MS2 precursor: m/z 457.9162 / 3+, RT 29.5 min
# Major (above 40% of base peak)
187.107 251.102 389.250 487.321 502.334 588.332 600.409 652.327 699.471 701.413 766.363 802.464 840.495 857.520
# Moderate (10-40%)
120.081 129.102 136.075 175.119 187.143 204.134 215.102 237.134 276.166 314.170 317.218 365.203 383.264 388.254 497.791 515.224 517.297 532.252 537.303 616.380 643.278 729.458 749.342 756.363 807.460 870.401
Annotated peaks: y1 +R (175.119); y2 +T (276.166); y3 +I (389.250); y4 +L (502.334); y5 +N (616.380); y6 +L (729.458); y7 +Q (857.520); y8^2+ +H (497.791); b4 (515.224); b5 +Q (643.278); b6 +L (756.363); b7 +N (870.401); y7-NH3 (840.495); a2 (251.102); imm(Y) (136.075)
Candidate: DYVHQLNLITR
Estimated confidence: 99%
PTMs: none
Chemical formula: C61H98N18O18
Calculated monoisotopic mass: 1370.7306 Da
Mass error: -2.8 ppm
Intensity explained: 38%
Source protein: Mitogen-activated protein kinase (PPAR00522_LOCUS16205, A0A7S0VBZ4)
Residues: 253-263
Precursor neutral mass: 1370.727 Da

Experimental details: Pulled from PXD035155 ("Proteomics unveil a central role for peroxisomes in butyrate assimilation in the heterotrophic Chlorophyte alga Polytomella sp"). Sampled organism(s): Polytomella sp. SAG 198.80. The sample: strain: SAG 198.80; material: cells; medium: HBP medium with butyrate (1 gC/L); time: exponential growth phase. Protease used: trypsin. The measurements were made on Q Exactive HF.